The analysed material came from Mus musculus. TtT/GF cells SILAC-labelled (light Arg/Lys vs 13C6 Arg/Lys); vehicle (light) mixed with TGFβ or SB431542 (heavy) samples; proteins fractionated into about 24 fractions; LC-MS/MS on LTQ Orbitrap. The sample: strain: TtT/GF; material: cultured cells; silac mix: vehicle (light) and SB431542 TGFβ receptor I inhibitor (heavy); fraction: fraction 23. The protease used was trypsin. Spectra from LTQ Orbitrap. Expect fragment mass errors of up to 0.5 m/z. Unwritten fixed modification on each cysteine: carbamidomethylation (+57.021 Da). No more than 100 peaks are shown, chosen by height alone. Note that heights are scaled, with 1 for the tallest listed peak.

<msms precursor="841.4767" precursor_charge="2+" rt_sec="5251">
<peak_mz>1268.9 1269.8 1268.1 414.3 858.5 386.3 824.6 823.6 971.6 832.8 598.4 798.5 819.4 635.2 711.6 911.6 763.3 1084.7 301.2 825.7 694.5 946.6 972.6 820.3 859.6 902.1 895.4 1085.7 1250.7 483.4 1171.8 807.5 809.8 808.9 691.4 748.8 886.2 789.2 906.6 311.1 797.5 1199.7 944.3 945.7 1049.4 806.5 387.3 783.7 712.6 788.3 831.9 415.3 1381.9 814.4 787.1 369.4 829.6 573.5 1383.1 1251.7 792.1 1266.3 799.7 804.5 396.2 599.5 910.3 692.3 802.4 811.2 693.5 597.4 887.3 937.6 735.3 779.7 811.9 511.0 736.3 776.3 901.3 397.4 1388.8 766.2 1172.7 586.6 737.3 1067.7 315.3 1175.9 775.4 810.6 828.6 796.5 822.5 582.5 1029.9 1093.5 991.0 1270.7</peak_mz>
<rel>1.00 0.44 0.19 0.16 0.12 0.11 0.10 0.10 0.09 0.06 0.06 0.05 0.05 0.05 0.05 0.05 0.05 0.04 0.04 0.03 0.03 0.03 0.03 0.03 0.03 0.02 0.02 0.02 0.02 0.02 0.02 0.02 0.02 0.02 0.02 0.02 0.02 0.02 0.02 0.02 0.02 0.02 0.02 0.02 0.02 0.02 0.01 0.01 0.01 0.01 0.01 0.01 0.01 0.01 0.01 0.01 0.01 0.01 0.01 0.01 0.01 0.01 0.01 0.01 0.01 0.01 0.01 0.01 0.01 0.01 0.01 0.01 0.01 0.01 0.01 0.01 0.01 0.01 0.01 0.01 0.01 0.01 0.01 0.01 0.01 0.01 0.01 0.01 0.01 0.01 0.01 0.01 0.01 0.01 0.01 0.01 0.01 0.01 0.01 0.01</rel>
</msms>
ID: VSNIPSLIFLDATTGK[Label:13C(6)], near certain
Modified residues: a heavy SILAC label on K16
Calculated mass: 1680.9394 Da
Mass error: -0.3 ppm
Intensity explained: 57%
Bond coverage: 3 of 15
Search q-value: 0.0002
From protein: Nucleoredoxin (Nxn, P97346)
Peak annotations: 301.2 [b3] | 386.3 [a4] | 414.3 [b4] | 415.3 [b4 13C] | 635.2 [y12^2+] | 824.6 [b8] | 825.7 [b8 13C] | 858.5 [y8] | 859.6 [y8 13C] | 971.6 [y9 or b9] | 1250.7 [y12-H2O] | 1251.7 [y12-H2O 13C] | 1268.9 [y12] | 1269.8 [y12 13C]